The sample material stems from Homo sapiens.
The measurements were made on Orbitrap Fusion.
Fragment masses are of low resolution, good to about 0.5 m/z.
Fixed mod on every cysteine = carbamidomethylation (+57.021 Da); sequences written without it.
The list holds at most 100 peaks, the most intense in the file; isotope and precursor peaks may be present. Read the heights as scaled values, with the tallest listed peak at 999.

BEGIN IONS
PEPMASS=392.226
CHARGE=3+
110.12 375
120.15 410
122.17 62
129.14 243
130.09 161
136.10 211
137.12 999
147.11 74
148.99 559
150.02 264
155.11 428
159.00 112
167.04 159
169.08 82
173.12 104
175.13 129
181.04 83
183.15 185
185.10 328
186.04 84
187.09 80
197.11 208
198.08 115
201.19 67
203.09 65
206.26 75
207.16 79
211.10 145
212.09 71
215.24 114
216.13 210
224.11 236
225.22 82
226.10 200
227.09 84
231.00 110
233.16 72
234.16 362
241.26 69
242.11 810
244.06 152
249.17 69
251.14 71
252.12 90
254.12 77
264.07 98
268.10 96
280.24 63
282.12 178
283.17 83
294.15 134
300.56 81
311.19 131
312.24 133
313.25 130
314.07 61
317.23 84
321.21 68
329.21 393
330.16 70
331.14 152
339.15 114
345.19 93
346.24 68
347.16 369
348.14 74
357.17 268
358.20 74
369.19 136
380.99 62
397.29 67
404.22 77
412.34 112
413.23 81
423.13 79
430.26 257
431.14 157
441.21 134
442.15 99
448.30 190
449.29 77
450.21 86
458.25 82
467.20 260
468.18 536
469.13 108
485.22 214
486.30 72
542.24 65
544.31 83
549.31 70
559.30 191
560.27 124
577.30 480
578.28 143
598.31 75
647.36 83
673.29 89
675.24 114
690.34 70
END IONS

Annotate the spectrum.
[(155.11, "y1 +K(+8)"), (242.11, "y2 +S"), (357.17, "y3 +D"), (485.22, "y4 +Q"), (598.31, "y5 +I"), (234.16, "b2 +K(+8)P"), (347.16, "b3 +I"), (448.30, "b4 +T"), (577.30, "b5 +E"), (690.34, "b6 +I"), (137.12, "y1-H2O"), (224.11, "y2-H2O"), (339.15, "y3-H2O"), (468.18, "y4-NH3"), (216.13, "b2-H2O"), (329.21, "b3-H2O"), (430.26, "b4-H2O"), (467.20, "b8++ or y4-H2O"), (358.20, "y3 M+1"), (449.29, "b4 M+1"), (469.13, "y4-NH3 M+1"), (486.30, "y4 M+1"), (578.28, "b5 M+1")]

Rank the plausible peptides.
K(+8)PITEIQDSK(+8)
Probability correct: 0.99

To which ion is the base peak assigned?
m/z 137.12 is identified as y1-H2O, representing the last residue (K), charge 1+ after loss of water.

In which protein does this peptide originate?
Nuclear valosin-containing protein-like (NVL, O15381), residues 199 to 208.

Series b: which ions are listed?
b2, b3, b4, b5 and b6.

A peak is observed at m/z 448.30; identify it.
Ion b4 is the peak at m/z 448.30: the first 4 residues (KPIT), charge 1+.